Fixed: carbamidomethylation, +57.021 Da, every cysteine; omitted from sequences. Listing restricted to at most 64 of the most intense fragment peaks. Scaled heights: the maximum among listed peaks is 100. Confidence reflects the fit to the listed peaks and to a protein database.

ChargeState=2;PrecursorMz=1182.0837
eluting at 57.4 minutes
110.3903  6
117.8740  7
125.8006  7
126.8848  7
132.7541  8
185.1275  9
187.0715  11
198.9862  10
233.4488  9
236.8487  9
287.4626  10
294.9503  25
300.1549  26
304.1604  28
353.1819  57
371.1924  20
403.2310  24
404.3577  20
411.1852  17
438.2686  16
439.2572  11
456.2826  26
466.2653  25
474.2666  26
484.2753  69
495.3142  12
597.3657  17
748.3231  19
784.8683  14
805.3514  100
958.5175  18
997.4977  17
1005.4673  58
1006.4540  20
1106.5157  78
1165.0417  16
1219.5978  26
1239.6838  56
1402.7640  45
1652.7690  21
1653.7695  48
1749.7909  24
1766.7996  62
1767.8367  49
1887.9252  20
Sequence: EGLALINGTQ[Deamidated]MITSLGCEAVER, 75%; else EGLALIN[Deamidated]GTQMITSLGCEAVER, 10%
Fragment assignments under the best match: 304.16 is y2 | 403.23 is y3 | 474.27 is y4 | 1652.77 is y15 | 1766.80 is y16 | 187.07 is b2 | 300.15 is b3 | 371.19 is b4 | 484.28 is b5 | 597.37 is b6 | 1749.79 is y16-NH3 | 353.18 is b4-H2O | 466.27 is b5-H2O | 456.28 is a5

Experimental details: Sampled organism(s): Homo sapiens. Digestion of the proteins employed trypsin. Peptide fragmentation: HCD.